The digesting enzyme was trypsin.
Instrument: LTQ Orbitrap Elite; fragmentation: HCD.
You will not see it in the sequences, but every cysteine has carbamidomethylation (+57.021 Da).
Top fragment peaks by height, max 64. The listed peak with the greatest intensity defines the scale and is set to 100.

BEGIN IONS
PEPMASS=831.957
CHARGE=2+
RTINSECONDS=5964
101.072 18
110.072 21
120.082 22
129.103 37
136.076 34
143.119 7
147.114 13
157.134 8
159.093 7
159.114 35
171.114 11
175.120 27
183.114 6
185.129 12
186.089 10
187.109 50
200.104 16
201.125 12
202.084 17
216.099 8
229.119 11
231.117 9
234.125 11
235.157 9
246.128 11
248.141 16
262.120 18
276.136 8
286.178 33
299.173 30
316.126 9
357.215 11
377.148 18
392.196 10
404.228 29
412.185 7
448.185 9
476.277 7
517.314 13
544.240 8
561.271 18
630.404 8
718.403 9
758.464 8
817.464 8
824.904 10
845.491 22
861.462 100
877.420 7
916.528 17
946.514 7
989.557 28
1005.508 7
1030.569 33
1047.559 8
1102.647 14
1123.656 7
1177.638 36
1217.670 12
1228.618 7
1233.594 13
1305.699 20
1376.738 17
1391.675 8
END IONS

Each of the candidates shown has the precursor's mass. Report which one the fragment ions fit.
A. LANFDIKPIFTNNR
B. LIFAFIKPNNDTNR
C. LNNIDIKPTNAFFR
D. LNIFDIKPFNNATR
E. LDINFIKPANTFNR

Selected: A, LANFDIKPIFTNNR. The b and y ions that match come to 8 for A, 1 for B, 1 for C, 1 for D and 2 for E.

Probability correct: 0.98
Marked peaks:
m/z 120.082: F immonium
m/z 157.134: a2
m/z 175.120: y1
m/z 185.129: b2
m/z 299.173: b3
m/z 377.148: int. NFD
m/z 448.185: int. ANFD
m/z 544.240: b5-NH3
m/z 561.271: b5
m/z 861.462: y7
m/z 989.557: y8
m/z 1102.647: y9
m/z 1217.670: y10
Likely also present: SVVAQFNASQLITQR (2+), giving b2 187.109, b3 286.178, b4 357.215, y3 404.228, y4 517.314, y7 845.491, y8 916.528, y9 1030.569, y10 1177.638, y11 1305.699, y12 1376.738